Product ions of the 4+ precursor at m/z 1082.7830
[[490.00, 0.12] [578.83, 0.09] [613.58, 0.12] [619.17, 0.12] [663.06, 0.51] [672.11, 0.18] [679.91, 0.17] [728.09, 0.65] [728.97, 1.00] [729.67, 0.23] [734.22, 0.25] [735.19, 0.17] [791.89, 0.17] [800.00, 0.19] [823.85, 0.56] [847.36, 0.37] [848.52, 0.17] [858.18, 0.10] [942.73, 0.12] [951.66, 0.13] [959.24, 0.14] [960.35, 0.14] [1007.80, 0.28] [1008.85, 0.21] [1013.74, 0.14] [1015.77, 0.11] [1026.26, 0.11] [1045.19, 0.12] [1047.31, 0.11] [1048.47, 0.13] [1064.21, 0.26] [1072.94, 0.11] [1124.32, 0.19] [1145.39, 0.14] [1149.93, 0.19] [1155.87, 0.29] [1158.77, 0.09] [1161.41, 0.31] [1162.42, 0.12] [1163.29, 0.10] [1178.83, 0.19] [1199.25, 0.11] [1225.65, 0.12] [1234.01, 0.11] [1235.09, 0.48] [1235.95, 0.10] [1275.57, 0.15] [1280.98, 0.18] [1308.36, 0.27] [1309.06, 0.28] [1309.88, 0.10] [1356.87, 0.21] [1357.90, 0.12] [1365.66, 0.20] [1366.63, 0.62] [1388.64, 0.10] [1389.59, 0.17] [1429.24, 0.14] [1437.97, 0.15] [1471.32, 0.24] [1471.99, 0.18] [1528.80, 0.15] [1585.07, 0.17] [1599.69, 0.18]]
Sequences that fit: unidentified

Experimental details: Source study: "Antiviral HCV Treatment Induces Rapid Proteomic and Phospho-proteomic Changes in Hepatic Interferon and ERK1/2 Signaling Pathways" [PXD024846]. The sample was sourced from Homo sapiens. The study asks how the liver proteome and phosphoproteome change when chronic hepatitis C is treated with direct-acting antivirals. Paired liver biopsies from 8 patients, taken before and immediately after treatment, were TMT-labelled and analysed for global proteins and phosphopeptides. Lysates reduced, alkylated, methanol/chloroform precipitated, LysC/trypsin digested, TMT10plex labelled, pooled; Fe-NTA phosphopeptide enrichment; nanoLC C18 Orbitrap, SPS-MS3 (HCD) and a second HCD-MS2 ion-trap analysis. Sample conditions: material: liver biopsy; clinical group: chronic hepatitis C virus infection; treatment: before and after direct-acting antiviral therapy mixed in TMT plex. Note that the instrument was Orbitrap Fusion. Fragment m/z values are accurate only to about 0.5.